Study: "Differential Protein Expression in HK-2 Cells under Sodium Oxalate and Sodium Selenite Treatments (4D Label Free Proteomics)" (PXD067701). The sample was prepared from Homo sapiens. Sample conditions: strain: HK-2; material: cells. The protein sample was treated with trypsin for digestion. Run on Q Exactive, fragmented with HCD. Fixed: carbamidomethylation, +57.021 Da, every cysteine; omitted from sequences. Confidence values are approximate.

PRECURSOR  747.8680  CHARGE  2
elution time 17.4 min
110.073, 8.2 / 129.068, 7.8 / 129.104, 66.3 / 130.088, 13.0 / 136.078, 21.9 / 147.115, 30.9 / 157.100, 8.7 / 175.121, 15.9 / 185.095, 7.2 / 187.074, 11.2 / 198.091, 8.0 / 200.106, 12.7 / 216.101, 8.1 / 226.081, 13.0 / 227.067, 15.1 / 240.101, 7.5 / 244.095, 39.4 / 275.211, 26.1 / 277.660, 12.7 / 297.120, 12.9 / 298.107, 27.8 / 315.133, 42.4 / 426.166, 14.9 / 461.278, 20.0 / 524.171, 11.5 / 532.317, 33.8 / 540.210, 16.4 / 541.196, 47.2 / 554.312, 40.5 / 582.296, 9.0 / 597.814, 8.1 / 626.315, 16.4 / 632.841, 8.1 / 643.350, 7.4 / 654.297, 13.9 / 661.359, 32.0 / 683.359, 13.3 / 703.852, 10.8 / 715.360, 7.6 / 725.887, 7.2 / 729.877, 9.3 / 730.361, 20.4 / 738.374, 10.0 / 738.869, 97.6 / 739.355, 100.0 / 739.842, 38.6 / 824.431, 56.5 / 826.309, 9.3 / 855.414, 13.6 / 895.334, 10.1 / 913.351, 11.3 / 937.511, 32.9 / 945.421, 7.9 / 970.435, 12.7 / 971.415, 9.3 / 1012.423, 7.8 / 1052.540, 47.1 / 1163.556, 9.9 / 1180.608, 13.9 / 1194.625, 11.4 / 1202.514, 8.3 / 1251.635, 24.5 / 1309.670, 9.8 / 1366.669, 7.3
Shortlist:
- QDAQDLYEAGEKK | firm
Modified residues: none; Formula: C63H99N17O25; Calculated monoisotopic mass: 1493.6998 Da; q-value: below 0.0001; Precursor neutral mass: 1493.721 Da; Stretches of unproven order: G10-E11
Marked peaks:
internal AG 129.068
y1-H2O 129.104
y1-NH3 130.088
immonium Y 136.078
y1 147.115
internal DA 187.074
internal AQ 200.106
a2 216.101
b2-H2O 226.081
b2-NH3 227.067
b2 244.095
y2 275.211
b3-H2O 297.120
b3-NH3 298.107
b3 315.133
b4-NH3 426.166
y4 461.278
y5 532.317
b5-H2O 540.210
b5-NH3 541.196
y10-NH3^2 582.296
y11^2 626.315
y6-H2O 643.350
y6 661.359
p-H2O^2 738.869
p-NH3^2 739.355
y7 824.431
y8 937.511
b8-H2O 945.421
y9 1052.540
y10-NH3 1163.556
y10 1180.608
b11-H2O 1202.514
y11 1251.635
y12 1366.669
Likely also present: M(ox)REDYDSVEQDGDEPGPQR, 3+, precursor 746.99. Ions: y1 175.121, y5 554.312, y6 683.359, b7 913.351, y9 970.435, b8 1012.423